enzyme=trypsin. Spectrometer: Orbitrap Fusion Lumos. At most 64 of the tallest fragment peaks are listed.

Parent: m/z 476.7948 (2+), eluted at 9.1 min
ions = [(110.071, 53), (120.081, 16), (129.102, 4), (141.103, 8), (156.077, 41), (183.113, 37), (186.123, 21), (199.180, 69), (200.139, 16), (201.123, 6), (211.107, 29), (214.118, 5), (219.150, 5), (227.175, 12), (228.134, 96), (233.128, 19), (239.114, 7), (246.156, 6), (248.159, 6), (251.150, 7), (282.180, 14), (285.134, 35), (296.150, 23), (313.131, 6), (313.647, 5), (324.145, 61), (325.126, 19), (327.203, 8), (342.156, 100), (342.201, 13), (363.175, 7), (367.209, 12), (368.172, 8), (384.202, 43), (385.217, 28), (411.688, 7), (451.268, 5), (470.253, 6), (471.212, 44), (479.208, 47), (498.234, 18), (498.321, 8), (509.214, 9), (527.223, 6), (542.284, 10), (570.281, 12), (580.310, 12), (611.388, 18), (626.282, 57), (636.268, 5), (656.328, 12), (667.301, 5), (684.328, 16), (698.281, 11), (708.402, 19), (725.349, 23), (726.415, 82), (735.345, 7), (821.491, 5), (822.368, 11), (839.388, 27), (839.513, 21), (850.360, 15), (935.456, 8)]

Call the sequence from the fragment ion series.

The precursor appears at m/z 476.7948 with charge 2+; its neutral mass is 951.575 Da.

y ladder as read from the C-terminus, with water plus a proton (19.018) as the base:
y2 248.159: +229.141 = a gap (could be K + T, in either order)
y3 385.217: +137.058 = H
y5 611.388: +226.171 = possibly L/I + L/I
y6 726.415: +115.027 = D
From the last y ion to the intact peptide (MH+): 226.17 = possibly L/I + L/I

b ions read from the N-terminal end; the starting point is a proton (1.007):
b2 227.175: +226.168 = possibly L/I + L/I
b3 342.201: +115.026 = D

From these steps alone: [226.168]D[226.171]H[229.141].

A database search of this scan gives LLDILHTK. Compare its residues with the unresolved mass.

226.168: LL, 226.168 by calculation
226.171: IL, 226.168 by calculation
229.141: TK, 229.143 by calculation
Total: 951.575 Da calculated, 951.575 Da from the precursor.

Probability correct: 95%
Ion assignments: imm(H) at 110.071, y1-H2O at 129.102, a2 at 199.180, b2 at 227.175, y2 at 248.159, b3 at 342.201, y3-H2O at 367.209, y3 at 385.217, y5 at 611.388, y6-H2O at 708.402, y6 at 726.415, y7-H2O at 821.491